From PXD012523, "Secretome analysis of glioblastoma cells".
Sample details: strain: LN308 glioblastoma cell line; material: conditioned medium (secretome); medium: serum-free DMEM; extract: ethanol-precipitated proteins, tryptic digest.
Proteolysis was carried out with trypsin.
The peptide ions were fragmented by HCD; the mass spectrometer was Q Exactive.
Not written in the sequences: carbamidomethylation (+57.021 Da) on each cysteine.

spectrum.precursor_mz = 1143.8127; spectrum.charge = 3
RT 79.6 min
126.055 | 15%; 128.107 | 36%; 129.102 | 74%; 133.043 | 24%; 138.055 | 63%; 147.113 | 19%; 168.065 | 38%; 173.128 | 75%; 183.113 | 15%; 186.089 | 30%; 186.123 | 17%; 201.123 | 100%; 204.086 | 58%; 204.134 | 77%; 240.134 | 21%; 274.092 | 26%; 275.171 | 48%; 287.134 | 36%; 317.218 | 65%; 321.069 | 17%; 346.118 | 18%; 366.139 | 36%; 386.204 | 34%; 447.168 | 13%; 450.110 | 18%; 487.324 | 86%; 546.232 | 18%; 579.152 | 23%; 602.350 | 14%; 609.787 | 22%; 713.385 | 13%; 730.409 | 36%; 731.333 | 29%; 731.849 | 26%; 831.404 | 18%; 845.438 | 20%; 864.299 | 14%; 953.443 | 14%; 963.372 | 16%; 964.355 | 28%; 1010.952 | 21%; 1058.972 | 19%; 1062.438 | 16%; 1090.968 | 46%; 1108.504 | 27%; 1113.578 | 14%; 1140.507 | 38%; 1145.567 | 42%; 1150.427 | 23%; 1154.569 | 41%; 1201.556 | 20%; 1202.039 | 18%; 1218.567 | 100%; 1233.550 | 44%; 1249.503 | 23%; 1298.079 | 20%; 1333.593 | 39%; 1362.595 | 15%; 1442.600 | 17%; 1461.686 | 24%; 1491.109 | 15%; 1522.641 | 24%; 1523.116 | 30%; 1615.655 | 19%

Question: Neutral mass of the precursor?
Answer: The calculation (m/z − 1.00728) × 3 returns 3428.416 Da.

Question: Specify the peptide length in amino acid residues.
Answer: It contains 29 residues.

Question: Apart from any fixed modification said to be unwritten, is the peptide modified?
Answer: Yes. Modification entry: oxidation on M20.

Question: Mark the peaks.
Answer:
ion	m/z
y1+	147.11
y2+	204.13
y3+	317.22
y5+	487.32
y6+	602.35
y7+	730.41
y8+	845.44
y11+	1218.57
y11++	609.79
y12+	1333.59
y13+	1461.69
y15++	831.40
y17++	953.44
y18++	1010.95
y19++	1090.97
y20++	1140.51
y21++	1233.55
y23++	1362.60
y24++	1442.60
b2+	201.12
b4+	386.20
b5+	546.23
b8+	964.36
b9+	1150.43
b10+	1249.50
y1-H2O+	129.10
y2-H2O+	186.12
y7-NH3+	713.39
y11-CH4SO+	1154.57
y19-CH4SO++	1058.97
y20-CH4SO++	1108.50
b2-H2O+	183.11
b3-H2O+	240.13
a2+	173.13
int GQ	186.09
int TGQ	287.13
int CC	321.07
int GQC	346.12
int TGQC	447.17
int CCE	450.11
int CCEE	579.15
imm C(cam)	133.04

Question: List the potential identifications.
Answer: VTGQCCEEWVCDEDSIKDPM(ox)EDQDGLLGK (99%)

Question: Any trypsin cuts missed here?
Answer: Uncut after K17; total 1.

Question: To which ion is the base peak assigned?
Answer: The ion b2+ accounts for m/z 201.123: the first 2 residues (VT), charge 1+.

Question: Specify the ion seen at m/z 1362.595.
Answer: It is y23++ at m/z 1362.595: the last 23 residues (EEWVCDEDSIKDPMEDQDGLLGK), charge 2+.

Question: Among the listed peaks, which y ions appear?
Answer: y1, y2, y3, y5, y6, y7, y8, y11, y12, y13, y15, y17, y18, y19, y20, y21, y23 and y24.